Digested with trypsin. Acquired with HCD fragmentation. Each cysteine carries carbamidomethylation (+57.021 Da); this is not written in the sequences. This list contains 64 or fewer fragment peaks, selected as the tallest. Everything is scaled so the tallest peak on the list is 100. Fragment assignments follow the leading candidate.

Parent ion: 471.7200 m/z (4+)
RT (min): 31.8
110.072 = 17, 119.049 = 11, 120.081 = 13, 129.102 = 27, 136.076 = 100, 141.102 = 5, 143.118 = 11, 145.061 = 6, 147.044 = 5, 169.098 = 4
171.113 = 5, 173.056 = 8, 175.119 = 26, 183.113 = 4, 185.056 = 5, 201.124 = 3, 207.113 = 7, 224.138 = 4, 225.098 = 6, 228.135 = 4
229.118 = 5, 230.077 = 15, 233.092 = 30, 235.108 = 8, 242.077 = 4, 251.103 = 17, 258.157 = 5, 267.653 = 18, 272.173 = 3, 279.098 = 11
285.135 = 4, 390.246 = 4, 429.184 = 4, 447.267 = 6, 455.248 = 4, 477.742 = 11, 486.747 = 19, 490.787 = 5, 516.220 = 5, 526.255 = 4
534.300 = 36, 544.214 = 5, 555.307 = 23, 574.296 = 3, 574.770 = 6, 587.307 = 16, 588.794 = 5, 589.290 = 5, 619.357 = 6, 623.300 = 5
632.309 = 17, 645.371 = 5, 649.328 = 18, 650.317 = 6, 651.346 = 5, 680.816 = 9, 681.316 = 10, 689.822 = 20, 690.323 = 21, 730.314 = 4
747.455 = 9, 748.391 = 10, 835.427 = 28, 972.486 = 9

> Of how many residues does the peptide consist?
The peptide is 18 residues long.

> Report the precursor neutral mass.
M = (m/z − 1.00728) × 4 = 1882.851 Da.

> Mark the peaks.
175.119	y1
390.246	y3
447.267	y4
224.138	y4²⁺
534.300	y5
267.653	y5²⁺
649.328	y6
748.391	y7
835.427	y8
972.486	y9
486.747	y9²⁺
588.794	y11²⁺
632.309	y12²⁺
689.822	y13²⁺
279.098	b2
477.742	y9-H2O²⁺
623.300	y12-H2O²⁺
680.816	y13-H2O²⁺
516.220	b10-H2O²⁺
251.103	a2
143.118	internal GL-CO
145.061	internal SG
171.113	internal GL
173.056	internal DG
201.124	internal LD-CO
225.098	internal HS
228.135	internal GGL
229.118	internal LD
230.077	internal DGG
285.135	internal FH
110.072	imm. H
120.081	imm. F
136.076	imm. Y
589.290	y11²⁺ iso1
681.316	y13-H2O²⁺ iso1
690.323	y13²⁺ iso1

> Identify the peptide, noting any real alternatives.
#1 YDGGLDSGFHSVDSGSKR (0.99)

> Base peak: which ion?
m/z 136.076 represents imm. Y, namely the immonium ion of tyrosine.